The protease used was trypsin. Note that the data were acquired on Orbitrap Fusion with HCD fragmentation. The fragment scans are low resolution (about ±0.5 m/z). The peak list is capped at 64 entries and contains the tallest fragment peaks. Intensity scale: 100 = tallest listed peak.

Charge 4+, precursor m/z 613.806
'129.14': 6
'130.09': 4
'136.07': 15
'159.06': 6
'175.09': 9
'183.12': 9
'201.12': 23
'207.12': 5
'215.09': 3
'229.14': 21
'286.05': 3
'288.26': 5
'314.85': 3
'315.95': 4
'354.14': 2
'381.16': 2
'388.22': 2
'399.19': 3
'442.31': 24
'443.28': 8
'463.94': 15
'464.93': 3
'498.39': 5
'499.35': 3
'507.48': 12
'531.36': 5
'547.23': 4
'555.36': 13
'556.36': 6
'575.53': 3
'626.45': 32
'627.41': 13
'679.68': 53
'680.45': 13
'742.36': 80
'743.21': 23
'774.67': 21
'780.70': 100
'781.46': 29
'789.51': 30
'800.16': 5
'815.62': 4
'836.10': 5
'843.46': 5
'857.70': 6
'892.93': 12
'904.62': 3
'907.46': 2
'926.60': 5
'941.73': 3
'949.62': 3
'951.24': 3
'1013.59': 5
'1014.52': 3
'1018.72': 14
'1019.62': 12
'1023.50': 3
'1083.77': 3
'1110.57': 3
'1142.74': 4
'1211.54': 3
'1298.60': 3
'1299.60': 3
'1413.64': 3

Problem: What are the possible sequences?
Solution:
- GATGEVHCEKVQCPRLACAQPVR (confidence 99%)

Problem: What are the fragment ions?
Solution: 129.14 [b2], 175.09 [y1], 354.14 [y3-17], 388.22 [a5], 507.48 [y9^2+], 679.68 [y18^3+], 789.51 [b15-18^2+], 1013.59 [y9], 1014.52 [y9 isotope], 1083.77 [y19^2+], 1110.57 [y10]

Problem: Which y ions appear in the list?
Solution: y1, y9, y10, y18 and y19.